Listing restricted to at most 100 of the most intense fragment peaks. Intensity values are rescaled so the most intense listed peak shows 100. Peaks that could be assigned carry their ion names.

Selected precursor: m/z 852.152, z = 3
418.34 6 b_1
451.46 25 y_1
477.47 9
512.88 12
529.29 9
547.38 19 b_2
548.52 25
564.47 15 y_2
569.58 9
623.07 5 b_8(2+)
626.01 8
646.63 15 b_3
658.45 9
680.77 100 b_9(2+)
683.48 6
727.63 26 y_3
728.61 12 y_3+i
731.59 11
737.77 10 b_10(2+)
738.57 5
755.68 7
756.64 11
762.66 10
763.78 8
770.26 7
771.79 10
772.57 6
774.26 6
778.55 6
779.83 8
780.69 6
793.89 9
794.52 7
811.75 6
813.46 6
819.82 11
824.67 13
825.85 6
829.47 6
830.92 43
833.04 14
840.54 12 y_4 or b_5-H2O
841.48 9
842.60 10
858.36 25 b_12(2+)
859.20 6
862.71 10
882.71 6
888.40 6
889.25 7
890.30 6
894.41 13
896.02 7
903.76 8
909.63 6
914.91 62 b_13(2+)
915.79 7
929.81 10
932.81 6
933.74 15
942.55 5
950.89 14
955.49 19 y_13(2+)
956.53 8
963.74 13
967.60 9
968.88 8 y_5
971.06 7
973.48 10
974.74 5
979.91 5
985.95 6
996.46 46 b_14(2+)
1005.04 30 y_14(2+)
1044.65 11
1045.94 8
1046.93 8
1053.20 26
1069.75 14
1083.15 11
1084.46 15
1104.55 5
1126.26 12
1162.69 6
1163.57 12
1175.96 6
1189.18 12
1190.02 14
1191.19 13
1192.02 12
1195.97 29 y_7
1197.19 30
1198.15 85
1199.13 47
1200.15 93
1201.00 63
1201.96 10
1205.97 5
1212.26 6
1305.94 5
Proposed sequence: (+304.21)-LEVPDRTEDNLQIYLK(+304.21) 99%
Modified residues: a TMTpro tag on the N-terminus and a TMTpro tag on K16
Molecular formula: C102[13C]14H190N24[15N]4O35
Matched intensity: 31%
Bonds covered: 11 of 15
Source protein: Transcription factor E2F2 (E2F2, Q14209)
Protein positions: 277-292
Taxon: Homo sapiens
Order not shown by the fragments: P4-E8

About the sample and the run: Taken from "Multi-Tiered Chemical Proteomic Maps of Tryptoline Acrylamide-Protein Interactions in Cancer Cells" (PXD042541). The sample originates from Homo sapiens. Recorded for this sample: strain: Ramos; material: cells. Peptides were produced with trypsin as the protease. The spectra were recorded with CID fragmentation. MS2 resolution: low (0.5 m/z tolerance).